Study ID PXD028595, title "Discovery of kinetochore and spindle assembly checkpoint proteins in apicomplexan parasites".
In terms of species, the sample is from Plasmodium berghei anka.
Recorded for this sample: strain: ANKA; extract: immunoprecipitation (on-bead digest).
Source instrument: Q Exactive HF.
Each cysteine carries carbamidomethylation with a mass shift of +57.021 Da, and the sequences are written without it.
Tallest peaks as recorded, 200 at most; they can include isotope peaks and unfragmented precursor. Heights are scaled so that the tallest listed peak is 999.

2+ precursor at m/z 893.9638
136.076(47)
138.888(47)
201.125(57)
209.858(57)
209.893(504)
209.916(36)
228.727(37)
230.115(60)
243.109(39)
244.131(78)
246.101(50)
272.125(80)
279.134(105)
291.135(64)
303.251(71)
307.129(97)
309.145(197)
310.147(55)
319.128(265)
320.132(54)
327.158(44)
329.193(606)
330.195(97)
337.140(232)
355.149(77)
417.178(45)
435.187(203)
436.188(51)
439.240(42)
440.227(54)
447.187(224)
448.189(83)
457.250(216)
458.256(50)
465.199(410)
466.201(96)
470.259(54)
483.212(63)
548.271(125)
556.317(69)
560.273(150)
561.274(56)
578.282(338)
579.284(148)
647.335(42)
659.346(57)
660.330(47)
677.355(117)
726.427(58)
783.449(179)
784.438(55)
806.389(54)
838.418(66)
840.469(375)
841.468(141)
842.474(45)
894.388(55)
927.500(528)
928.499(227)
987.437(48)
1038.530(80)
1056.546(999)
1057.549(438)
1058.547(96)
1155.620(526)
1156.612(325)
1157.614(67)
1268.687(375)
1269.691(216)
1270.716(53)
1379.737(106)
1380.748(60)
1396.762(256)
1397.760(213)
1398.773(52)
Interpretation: no confident match
Observed mass: 1785.913 Da